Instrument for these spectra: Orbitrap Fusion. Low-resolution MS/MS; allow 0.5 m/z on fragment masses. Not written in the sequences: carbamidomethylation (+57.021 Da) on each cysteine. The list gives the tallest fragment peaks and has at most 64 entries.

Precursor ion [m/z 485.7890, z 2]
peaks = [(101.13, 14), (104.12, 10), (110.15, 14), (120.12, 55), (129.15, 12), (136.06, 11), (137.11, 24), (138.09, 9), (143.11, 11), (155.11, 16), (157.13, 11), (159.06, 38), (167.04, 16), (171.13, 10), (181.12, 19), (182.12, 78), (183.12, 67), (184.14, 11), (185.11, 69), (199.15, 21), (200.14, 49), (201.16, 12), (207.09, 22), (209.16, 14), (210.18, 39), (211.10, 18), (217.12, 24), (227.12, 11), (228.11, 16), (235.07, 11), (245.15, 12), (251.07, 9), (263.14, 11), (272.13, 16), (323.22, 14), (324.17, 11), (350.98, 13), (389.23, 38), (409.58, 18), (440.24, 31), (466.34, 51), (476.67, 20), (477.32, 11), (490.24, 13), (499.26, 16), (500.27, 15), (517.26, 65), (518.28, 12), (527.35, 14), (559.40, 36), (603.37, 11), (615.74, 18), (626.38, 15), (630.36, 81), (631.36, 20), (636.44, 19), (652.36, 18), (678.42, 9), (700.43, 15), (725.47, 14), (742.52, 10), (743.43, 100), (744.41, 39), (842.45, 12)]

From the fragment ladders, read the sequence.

Taking the precursor at m/z 485.7890 with its charge of 2+, we get a neutral mass of 969.563 Da.

y series, read from the C-terminus, starting from water plus a proton (19.018):
y(n) 185.11: +166.09 = a gap, left open
y(n) 389.23: +204.12 = maybe F + G, or G + M(+15.99); order not shown
y(n) 517.26: +128.03 = K/Q
y(n) 630.36: +113.10 = L/I
y(n) 743.43: +113.07 = L/I
y(n) 842.45: +99.02 = V
From the last y ion to the whole peptide (MH+): 128.12 = K/Q

Reading, N- to C-terminus: (K/Q)VLL(K/Q)[204.12 Da][166.09 Da] (unresolved stretches are given as masses). L = Leu or Ile.

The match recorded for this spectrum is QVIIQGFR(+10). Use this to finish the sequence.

GF weighs 204.090, for the gap of 204.12.
R(+10) weighs 166.109, for the gap of 166.09.
The whole peptide comes to 969.564 Da, against 969.563 measured.

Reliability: very strong, 99%
Annotated peaks:
- a1, 101.13
- Imm-F, 120.12
- y1, 185.11
- a2, 200.14
- b2-H2O, 210.18
- b2, 228.11
- b3-H2O, 323.22
- y3, 389.23
- y4, 517.26
- y4 isotope, 518.28
- y5, 630.36
- y5 isotope, 631.36
- y6, 743.43
- y6 isotope, 744.41
- y7, 842.45